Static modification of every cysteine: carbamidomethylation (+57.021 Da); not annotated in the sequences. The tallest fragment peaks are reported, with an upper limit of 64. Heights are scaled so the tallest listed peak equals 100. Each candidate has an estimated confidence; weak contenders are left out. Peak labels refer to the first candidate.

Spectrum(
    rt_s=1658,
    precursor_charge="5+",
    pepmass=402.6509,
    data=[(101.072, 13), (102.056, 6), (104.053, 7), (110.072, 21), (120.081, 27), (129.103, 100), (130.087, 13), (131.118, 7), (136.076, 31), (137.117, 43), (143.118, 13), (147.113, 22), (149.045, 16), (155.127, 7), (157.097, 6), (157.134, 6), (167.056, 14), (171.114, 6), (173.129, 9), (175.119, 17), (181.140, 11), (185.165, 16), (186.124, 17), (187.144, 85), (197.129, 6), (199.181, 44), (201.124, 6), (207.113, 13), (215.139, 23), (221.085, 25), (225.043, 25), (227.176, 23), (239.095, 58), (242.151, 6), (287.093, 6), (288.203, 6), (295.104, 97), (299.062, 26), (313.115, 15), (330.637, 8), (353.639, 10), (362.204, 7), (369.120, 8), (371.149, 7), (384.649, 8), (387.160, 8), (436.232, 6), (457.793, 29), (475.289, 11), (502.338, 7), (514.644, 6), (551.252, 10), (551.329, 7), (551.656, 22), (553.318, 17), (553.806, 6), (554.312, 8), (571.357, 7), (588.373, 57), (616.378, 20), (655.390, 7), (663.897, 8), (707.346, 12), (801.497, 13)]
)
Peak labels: y1 at 147.113, y4 at 502.338, y6 at 616.378, y8 at 801.497, y9(2+) at 457.793, y12(2+) at 571.357, y14(2+) at 663.897, y16(3+) at 514.644, b2 at 227.176, y1-H2O at 129.103, y1-NH3 at 130.087, y14-NH3(2+) at 655.390, a2 at 199.181, imm. Q at 101.072
Proposed peptide: ILLQSKNAGAVIGKGGKNIK (90%)
Mods: none
Molecular formula: C89H161N27O25
Calculated mass: 2008.2157 Da
Mass error: +1.2 ppm
Order not fixed by the main ion series: L3-Q4, S5-K6, N7-A8, G9-V11, G13-K14, K17-I19

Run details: Organism(s): Homo sapiens. Sample conditions: material: cell lysate; method: SILAC, Q Exactive; silac pair: MCF-10A vs MCF-7. Cleaved with trypsin. The method of fragmentation was HCD.